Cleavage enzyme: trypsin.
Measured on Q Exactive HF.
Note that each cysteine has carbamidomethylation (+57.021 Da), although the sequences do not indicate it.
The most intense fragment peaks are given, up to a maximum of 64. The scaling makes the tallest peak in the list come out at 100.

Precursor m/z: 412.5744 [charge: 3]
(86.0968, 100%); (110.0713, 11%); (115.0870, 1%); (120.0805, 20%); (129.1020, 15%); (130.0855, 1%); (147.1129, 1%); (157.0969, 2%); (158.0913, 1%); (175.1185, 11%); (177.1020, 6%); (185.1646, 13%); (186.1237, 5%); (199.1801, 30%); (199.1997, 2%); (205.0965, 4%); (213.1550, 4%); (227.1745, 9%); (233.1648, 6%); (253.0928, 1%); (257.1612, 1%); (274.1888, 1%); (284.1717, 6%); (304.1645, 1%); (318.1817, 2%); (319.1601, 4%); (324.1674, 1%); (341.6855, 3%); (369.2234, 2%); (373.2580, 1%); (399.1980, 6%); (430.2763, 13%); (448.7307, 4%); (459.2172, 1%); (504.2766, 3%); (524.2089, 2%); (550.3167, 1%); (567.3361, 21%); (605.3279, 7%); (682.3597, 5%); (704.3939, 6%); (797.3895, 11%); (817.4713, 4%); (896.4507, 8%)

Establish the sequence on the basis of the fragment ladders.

Converting the precursor at m/z 412.5744 (3+) to neutral mass gives 1234.701 Da.

y series, read from the C-terminus, beginning at water plus a proton (19.018):
y1 175.1185: +156.1007 = R
y2 274.1888: +99.0703 = V
y3 373.2580: +99.0692 = V
y4 430.2763: +57.0183 = G
y5 567.3361: +137.0598 = H
y6 682.3597: +115.0236 = D
y7 797.3895: +115.0298 = D
y8 896.4507: +99.0612 = V
MH+ minus the last y ion: 339.26 = a gap, left open

Sequence with mass gaps: <339.26>VDDHGVVR.

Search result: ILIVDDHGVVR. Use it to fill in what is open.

339.26 = ILI (calculated 339.252)
Calculated mass 1234.703 Da; observed 1234.701 Da.

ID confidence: high
Assigned peaks:
mz,ion
86.10,Imm-L/I
110.07,Imm-H
129.10,GV-CO internal
157.10,GV internal
158.09,y1-NH3
175.12,y1
199.18,a2
227.17,b2
253.09,DH internal
257.16,y2-NH3
274.19,y2
284.17,y5++
341.69,y6++
373.26,y3
399.20,y7++
430.28,y4
448.73,y8++
550.32,y5-NH3
567.34,y5
682.36,y6
797.39,y7
896.45,y8